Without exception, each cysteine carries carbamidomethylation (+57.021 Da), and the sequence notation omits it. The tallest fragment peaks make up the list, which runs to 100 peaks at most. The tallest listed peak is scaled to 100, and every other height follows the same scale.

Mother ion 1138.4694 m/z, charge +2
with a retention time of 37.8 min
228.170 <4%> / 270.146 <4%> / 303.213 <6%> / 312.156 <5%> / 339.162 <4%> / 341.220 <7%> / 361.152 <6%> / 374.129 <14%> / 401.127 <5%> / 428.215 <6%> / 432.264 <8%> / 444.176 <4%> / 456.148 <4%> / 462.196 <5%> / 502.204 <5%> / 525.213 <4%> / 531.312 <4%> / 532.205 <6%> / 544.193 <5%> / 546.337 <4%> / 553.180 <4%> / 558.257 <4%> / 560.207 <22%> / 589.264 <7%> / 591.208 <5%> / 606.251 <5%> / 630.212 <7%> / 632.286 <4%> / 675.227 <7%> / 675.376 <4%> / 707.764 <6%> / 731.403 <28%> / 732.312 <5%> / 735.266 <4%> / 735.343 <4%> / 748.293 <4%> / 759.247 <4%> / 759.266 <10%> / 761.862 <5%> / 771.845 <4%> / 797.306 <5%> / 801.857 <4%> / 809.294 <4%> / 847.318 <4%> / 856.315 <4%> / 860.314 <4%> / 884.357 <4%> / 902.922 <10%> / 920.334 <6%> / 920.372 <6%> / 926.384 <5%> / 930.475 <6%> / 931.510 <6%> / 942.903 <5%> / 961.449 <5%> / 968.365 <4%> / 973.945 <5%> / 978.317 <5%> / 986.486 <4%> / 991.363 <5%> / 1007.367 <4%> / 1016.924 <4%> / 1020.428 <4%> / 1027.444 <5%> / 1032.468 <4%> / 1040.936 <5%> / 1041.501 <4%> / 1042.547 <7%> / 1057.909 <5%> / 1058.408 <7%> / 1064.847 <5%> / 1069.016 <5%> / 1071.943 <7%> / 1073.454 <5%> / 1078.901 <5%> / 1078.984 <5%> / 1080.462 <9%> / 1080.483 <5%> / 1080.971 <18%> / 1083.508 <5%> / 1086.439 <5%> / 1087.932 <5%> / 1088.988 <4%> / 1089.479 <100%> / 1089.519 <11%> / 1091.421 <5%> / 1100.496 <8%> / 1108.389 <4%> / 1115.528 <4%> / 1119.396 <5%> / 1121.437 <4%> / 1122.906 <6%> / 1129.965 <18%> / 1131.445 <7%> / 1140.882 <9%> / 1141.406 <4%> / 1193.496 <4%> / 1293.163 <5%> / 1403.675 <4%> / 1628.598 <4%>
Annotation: 303.213: y2 | 731.403: y6 | 1027.444: y8 | 374.129: b4 | 560.207: b5 | 675.227: b6 | 920.334: b9 | 1007.367: b10 | 1042.547: y9-H3PO4 | 902.922: y16-H3PO4 2+ | 942.903: y16-H2O 2+ | 1071.943: y19-H2O 2+ | 1119.396: b11-NH3 | 1089.479: prec-H3PO4 2+ | 1129.965: prec-NH3 2+
Potential peptides:
1) DSGNWDTSGSELS(ph)EGELEKR (very strong)
Theoretical neutral mass: 2274.9278 Da
Precursor mass error: -1.6 ppm
Explained intensity: 35%
Bonds covered: 8 of 19
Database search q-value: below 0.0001
Protein: Pre-mRNA-processing factor 40 homolog A (PRPF40A, O75400)
Species: Homo sapiens
Measured neutral mass: 2274.924 Da

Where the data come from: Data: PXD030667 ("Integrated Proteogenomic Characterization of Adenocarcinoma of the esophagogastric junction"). organism=Homo sapiens. Tissue ground in liquid nitrogen, Triton X-100 lysis, TCA precipitation, trypsin digestion; IMAC phosphopeptide enrichment for phosphoproteome; nanoElute nanoLC on 25 cm C18 column, timsTOF Pro in PASEF mode. Proteins were proteolysed with trypsin.